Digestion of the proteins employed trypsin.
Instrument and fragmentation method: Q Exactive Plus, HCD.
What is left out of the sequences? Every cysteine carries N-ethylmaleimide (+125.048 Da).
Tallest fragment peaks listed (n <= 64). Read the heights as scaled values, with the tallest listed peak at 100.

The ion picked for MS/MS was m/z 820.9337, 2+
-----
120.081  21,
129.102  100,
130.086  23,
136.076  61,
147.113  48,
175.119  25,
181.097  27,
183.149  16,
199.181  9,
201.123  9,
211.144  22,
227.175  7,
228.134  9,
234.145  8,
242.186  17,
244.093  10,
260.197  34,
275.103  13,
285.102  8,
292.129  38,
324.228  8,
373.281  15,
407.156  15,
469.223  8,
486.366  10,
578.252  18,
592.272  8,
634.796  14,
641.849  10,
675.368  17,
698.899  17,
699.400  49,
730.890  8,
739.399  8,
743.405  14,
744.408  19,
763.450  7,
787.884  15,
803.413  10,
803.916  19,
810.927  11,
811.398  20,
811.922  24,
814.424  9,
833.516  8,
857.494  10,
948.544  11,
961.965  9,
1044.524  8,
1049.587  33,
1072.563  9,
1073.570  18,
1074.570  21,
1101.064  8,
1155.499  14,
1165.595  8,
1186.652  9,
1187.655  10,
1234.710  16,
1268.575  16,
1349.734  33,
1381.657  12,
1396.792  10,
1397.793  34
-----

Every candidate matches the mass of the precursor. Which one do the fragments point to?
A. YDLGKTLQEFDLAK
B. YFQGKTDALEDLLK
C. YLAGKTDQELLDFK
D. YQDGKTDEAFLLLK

Candidate D. Totals of matched b and y ions: 2 for A, 7 for B, 2 for C and 19 for D.

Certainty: 0.99
Peak labels:
F immonium: 120.08
y1-H2O: 129.10
y1-NH3: 130.09
Y immonium: 136.08
y1: 147.11
int LL-CO: 199.18
int LL: 227.18
y2-H2O: 242.19
int QD: 244.09
y2: 260.20
b2-NH3: 275.10
b2: 292.13
y3: 373.28
b3: 407.16
y4: 486.37
b10++: 578.25
b5: 592.27
b11++: 634.80
y12++: 675.37
y13-NH3++: 730.89
y13++: 739.40
precursor-H2O++: 811.92
y7: 833.52
y8: 948.54
y9: 1049.59
b10: 1155.50
y11: 1234.71
b11: 1268.58
y12: 1349.73
b12: 1381.66